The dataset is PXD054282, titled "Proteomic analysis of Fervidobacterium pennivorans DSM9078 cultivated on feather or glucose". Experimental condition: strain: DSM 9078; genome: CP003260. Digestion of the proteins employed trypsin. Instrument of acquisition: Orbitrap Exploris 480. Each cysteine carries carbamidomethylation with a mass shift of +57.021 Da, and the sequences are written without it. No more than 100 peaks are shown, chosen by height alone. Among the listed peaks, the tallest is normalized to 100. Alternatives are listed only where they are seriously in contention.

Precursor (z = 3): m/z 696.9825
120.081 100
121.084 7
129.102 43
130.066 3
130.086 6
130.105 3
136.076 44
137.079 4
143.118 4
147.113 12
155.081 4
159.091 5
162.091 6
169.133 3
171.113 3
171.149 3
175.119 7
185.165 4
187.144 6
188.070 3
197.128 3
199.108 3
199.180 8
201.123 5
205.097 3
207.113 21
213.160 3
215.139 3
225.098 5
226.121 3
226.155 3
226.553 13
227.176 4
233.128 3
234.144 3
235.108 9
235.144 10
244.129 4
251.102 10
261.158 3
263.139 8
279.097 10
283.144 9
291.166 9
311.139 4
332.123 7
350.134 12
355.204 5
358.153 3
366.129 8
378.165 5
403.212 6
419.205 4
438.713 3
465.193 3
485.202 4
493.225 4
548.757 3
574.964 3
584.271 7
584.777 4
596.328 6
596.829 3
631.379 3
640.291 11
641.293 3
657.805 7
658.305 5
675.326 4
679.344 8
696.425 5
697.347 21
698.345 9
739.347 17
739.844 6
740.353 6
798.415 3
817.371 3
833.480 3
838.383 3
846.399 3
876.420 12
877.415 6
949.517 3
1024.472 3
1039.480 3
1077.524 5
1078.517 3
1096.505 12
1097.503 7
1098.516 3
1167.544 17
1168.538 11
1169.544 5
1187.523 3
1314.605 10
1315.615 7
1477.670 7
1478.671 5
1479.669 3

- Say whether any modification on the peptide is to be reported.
  No modifications to list.

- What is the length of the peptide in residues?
  The peptide has 18 residues.

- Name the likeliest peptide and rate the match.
  FSDYVYFAGYHVFSDGSK [99%]

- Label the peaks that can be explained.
  120.081 (immonium F) | 121.084 (immonium F iso1) | 129.102 (y1-H2O) | 130.086 (y1-NH3) | 130.105 (y1-H2O iso1) | 136.076 (immonium Y) | 137.079 (immonium Y iso1) | 147.113 (y1) | 207.113 (a2) | 234.144 (y2) | 235.108 (b2) | 235.144 (internal-YV-CO) | 251.102 (internal-DY-CO) | 263.139 (internal-YV) | 279.097 (internal-DY) | 283.144 (internal-YF-CO) | 291.166 (y3) | 311.139 (internal-YF) | 332.123 (b3-H2O) | 350.134 (b3) | 358.153 (internal-GYH) | 366.129 (internal-SDY) | 378.165 (internal-DYV) | 438.713 (y8++) | 493.225 (y5) | 548.757 (y10++) | 584.271 (y11++) | 584.777 (y11++ iso1) | 640.291 (y6) | 641.293 (y6 iso1) | 657.805 (y12++) | 658.305 (y12++ iso1) | 739.347 (y13++) | 739.844 (y13++ iso1) | 876.420 (y8) | 1039.480 (y9) | 1096.505 (y10) | 1097.503 (y10 iso1) | 1098.516 (y10 iso2) | 1167.544 (y11) | 1168.538 (y11 iso1) | 1169.544 (y11 iso2) | 1314.605 (y12) | 1315.615 (y12 iso1) | 1477.670 (y13) | 1478.671 (y13 iso1) | 1479.669 (y13 iso2)

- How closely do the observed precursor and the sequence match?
  Using the theoretical m/z of 696.9828, one obtains an error of -0.4 ppm.

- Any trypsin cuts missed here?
  There are none.